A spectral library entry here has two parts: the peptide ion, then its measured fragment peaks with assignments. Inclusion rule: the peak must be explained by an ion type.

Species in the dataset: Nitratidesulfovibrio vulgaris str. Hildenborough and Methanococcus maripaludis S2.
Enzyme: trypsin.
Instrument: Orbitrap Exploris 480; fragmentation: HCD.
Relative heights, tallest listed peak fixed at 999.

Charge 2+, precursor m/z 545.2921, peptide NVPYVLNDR
136.076, int 117 (Imm-Y) / 158.093, int 11 (y1-NH3) / 169.134, int 16 (internal VP-CO) / 175.120, int 114 (y1) / 186.124, int 606 (a2) /
197.129, int 11 (internal VP) / 214.120, int 110 (b2) / 233.130, int 209 (internal PY-CO) / 261.124, int 176 (internal PY) / 360.194, int 73 (internal VPY) /
387.166, int 15 (y3-NH3) / 404.188, int 48 (y3) / 438.734, int 459 (y7(2+)) / 473.280, int 21 (internal PYVL) / 517.273, int 176 (y4) /
536.286, int 18 (p-H2O(2+)) / 599.320, int 14 (y5-NH3) / 616.344, int 425 (y5) / 779.409, int 298 (y6) / 858.453, int 17 (y7-H2O) /
859.441, int 32 (y7-NH3) / 876.462, int 999 (y7)
Estimated probability: 99%

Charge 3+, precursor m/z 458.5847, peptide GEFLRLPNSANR
102.055, int 71 (Imm-E) / 120.081, int 222 (Imm-F) / 159.077, int 242 (a2) / 175.120, int 111 (y1) / 187.072, int 145 (b2) /
289.163, int 27 (y2) / 329.667, int 28 (y6(2+)) / 360.200, int 38 (y3) / 417.265, int 58 (internal FLR) / 447.233, int 101 (y4) /
464.261, int 146 (b8(2+)) / 512.291, int 46 (y9-NH3(2+)) / 520.803, int 396 (y9(2+)) / 585.329, int 35 (y10-H2O(2+)) / 585.827, int 73 (y10-NH3(2+)) /
594.338, int 999 (y10(2+)) / 649.852, int 22 (y11-H2O(2+)) / 658.330, int 113 (y6) / 716.415, int 24 (b6) / 771.411, int 66 (y7)
Estimated probability: 99%